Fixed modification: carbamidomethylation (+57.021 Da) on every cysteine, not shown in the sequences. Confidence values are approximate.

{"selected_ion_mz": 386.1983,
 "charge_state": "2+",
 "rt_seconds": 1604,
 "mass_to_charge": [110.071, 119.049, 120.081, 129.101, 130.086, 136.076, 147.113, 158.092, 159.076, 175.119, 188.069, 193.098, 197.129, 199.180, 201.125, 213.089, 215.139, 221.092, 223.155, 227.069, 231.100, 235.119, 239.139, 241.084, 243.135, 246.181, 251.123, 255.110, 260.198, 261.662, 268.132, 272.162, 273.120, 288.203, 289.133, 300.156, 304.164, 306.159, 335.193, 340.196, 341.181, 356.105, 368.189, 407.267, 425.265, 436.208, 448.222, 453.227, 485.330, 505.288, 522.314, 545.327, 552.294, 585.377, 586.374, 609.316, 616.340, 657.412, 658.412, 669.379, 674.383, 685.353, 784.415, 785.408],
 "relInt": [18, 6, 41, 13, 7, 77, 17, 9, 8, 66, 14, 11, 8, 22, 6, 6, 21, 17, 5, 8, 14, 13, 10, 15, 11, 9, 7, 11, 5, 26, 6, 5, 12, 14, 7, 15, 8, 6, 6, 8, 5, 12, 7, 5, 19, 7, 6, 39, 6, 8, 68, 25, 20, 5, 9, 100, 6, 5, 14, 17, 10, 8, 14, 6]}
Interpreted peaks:
m/z 129.101: y1-H2O
m/z 130.086: y1-NH3
m/z 147.113: y1
m/z 227.069: b2
m/z 260.198: y2
m/z 356.105: b3
m/z 545.327: y5
Possible identities:
1. (pyro)-QDEGVLK | strong, 90%
Modifications: cyclisation to pyroglutamate on the N-terminus
Chemical formula: C33H54N8O13
Calculated mass: 770.3810 Da
Explained intensity: 9%
Bond coverage: 4 of 6
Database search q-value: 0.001
Neutral mass: 770.382 Da
Residues the ladder does not order: Q1-D2, G4-V5

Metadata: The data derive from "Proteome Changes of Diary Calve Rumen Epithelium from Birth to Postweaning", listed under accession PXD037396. Organism: Bos taurus. Sample conditions: strain: Holstein; material: rumen epithelium. Protein digestion was performed with trypsin. Mass spectrometer: Q Exactive HF. Fragmentation method: HCD.